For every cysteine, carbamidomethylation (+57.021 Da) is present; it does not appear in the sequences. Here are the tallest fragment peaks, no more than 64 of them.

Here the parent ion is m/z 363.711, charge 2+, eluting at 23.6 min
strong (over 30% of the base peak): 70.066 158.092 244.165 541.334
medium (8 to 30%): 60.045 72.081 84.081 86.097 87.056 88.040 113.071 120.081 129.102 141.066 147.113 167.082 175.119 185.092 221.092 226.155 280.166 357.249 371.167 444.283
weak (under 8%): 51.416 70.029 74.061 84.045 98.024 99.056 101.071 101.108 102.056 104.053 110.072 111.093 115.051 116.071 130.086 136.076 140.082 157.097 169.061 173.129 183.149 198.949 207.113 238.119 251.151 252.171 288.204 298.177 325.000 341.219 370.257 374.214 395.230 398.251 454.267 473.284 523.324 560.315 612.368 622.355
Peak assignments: 147.113 y(1), 244.165 y(2), 357.249 y(3), 444.283 y(4), 541.334 y(5), 612.368 y(6), 129.102 y(1)-H2O, 130.086 y(1)-NH3, 226.155 y(2)-H2O, 523.324 y(5)-H2O, 298.177 y(6)-NH3 2+, 169.061 b(2)-NH3, 87.056 a(1), 158.092 a(2), 157.097 internal-PS-CO, 167.082 internal-PS-H2O, 185.092 internal-PS, 395.230 internal-PSIP, 60.045 Imm-S, 70.066 Imm-P, 84.081 Imm-K-NH3, 86.097 Imm-L/I, 101.108 Imm-K
Sequence: NAPSIPK, 99%
Elemental formula: C32H55N9O10
Calculated mass: 725.4072 Da
Share of listed intensity explained: 66%
Bonds covered: 6 of 6
Protein match: Malate dehydrogenase (G4V7Z7)
Neutral mass: 725.407 Da

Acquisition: Organism: Schistosoma mansoni. Experimental condition: material: esophageal fragment; time: adult, 45 days after mouse infection. Cleaved with trypsin.